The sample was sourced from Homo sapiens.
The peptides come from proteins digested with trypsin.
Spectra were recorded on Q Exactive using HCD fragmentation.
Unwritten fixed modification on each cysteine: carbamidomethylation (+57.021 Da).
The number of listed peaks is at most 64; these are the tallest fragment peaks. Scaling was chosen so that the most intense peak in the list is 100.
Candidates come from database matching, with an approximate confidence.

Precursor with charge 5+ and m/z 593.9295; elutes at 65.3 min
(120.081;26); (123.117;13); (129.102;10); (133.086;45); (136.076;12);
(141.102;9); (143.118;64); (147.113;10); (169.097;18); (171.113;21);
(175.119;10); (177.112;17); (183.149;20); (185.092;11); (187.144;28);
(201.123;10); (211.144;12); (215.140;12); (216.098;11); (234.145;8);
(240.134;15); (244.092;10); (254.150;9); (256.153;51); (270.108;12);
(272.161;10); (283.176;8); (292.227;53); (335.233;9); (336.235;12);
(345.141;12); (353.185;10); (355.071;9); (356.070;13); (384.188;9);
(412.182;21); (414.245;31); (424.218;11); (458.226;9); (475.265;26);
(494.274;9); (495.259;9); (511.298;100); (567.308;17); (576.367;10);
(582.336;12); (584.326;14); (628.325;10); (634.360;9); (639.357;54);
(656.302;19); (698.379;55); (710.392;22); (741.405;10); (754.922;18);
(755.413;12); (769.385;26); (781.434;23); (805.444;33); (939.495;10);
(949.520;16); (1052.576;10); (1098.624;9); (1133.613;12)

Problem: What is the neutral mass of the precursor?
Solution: 2964.611 Da, which is the difference m/z − 1.00728 multiplied by 5.

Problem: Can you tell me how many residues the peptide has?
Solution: It contains 31 residues.

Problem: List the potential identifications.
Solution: GPDAAPFLLGLLTNELPLPSPAAAGAPPAAR (very high, 99%)

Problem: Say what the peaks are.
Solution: 120.081 [immonium F], 141.102 [AP-CO internal], 143.118 [LG-CO internal], 169.097 [AP internal], 171.113 [LG internal], 175.119 [y1], 183.149 [LP-CO internal], 185.092 [PS internal], 187.144 [LT-CO internal], 211.144 [LP internal], 215.140 [LT internal], 216.098 [TN internal], 240.134 [AAP internal], 244.092 [NE internal], 256.153 [y5++], 270.108 [b3], 345.141 [TNE internal], 353.185 [PSPA internal], 384.188 [a5], 412.182 [b5], 414.245 [y4], 424.218 [PSPAA internal], 458.226 [LTNE internal], 475.265 [y11++], 494.274 [y5-NH3], 495.259 [PSPAAA internal], 511.298 [y5], 567.308 [y13++], 582.336 [y6], 639.357 [y7], 656.302 [b7], 710.392 [y8], 769.385 [b8], 781.434 [y9], 939.495 [b10], 949.520 [y11], 1052.576 [b11], 1133.613 [y13]

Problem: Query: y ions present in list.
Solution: y1, y4, y5, y6, y7, y8, y9, y11 and y13.

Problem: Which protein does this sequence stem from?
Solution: Iron-sulfur cluster assembly factor IBA57, mitochondrial (IBA57, Q5T440), residues 63 to 93.